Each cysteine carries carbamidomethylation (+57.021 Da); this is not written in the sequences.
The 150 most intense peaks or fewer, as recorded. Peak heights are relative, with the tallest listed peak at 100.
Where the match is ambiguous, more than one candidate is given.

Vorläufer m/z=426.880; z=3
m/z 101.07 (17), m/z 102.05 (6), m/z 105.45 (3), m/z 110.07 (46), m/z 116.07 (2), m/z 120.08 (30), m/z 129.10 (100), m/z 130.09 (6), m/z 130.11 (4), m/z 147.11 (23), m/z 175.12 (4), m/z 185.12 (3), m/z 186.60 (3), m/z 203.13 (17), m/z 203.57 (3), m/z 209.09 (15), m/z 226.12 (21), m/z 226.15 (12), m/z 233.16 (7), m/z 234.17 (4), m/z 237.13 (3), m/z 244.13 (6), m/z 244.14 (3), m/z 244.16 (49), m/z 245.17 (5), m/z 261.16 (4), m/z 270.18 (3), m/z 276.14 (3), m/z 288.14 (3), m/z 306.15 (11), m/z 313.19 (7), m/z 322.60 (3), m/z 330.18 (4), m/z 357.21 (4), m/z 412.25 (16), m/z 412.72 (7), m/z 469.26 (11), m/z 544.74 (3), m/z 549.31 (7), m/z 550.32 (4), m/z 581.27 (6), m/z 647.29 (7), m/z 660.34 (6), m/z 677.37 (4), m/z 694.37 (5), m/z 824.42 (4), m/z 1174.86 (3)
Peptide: DKLFQHVS(+79.97)PK
Match confidence: confident, 99%
Mods: phosphorylation on S8
Formula: C55H88N15O18P
Theoretical neutral mass: 1277.6169 Da
Cleavages seen: 5 of 9
Protein's organism: Xenopus tropicalis
Observed mass: 1277.618 Da
Order not fixed by the main ion series: D1-K2, F4-Q5, H6-S8
Ion assignments:
- Q immonium, 101.07
- H immonium, 110.07
- F immonium, 120.08
- y1-18, 129.10
- y1-17, 130.09
- y1-18 isotope, 130.11
- y1, 147.11
- b2-18, 226.12
- y2-18, 226.15
- internal LF-28, 233.16
- internal HV, 237.13
- b2, 244.13
- y2, 244.16
- y2 isotope, 245.17
- internal LF, 261.16
- internal FQ, 276.14
- y3-98, 313.19
- b3, 357.21
- y4-98, 412.25
- y7-98^2+, 412.72
- y5-98, 549.31
- y5-98 isotope, 550.32
- y5, 647.29
- y6-98, 677.37

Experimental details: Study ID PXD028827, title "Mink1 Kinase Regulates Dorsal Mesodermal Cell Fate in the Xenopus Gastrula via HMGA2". Sampled organism(s): Xenopus tropicalis. Sample conditions: material: whole embryo lysate, soluble fraction; genotype: mink1 crispant; treatment: Cas9 with mink1 sgRNA injection; time: stage 12. Instrument = LTQ Orbitrap Elite.